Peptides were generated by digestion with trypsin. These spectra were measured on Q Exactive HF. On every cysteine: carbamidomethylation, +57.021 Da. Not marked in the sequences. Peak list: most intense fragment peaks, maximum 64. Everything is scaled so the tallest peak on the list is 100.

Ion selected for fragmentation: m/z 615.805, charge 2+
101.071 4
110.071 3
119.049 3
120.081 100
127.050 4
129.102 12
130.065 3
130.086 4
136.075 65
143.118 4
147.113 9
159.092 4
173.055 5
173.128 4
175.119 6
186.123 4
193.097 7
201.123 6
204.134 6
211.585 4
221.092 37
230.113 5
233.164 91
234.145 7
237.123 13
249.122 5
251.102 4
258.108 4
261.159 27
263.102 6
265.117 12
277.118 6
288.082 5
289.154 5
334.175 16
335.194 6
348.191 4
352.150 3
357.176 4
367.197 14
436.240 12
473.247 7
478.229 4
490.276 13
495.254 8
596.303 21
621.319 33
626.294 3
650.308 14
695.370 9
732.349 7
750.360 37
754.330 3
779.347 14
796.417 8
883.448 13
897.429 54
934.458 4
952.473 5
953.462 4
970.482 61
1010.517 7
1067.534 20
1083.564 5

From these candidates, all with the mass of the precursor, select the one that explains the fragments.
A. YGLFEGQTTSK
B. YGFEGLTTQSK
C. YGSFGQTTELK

Which one? A, YGLFEGQTTSK.

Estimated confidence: near certain, 99%
Interpreted peaks:
101.071,imm Q
120.081,imm F
129.102,y1-H2O
130.086,y1-NH3
136.075,imm Y
147.113,y1
193.097,a2
221.092,b2
230.113,QT internal
234.145,y2
249.122,FE-CO internal
277.118,FE internal
334.175,b3
335.194,y3
436.240,y4
621.319,y6
732.349,y7-H2O
750.360,y7
897.429,y8
1010.517,y9
1067.534,y10
Likely interfering peptide: FLSSTVTQYGK, charge 2, m/z 615.82; its peaks: y2 204.134, b2 261.159, b3 348.191, y3 367.197, y4 495.254, y5 596.303, y6 695.370, y7 796.417, y8 883.448, y9 970.482, y10 1083.564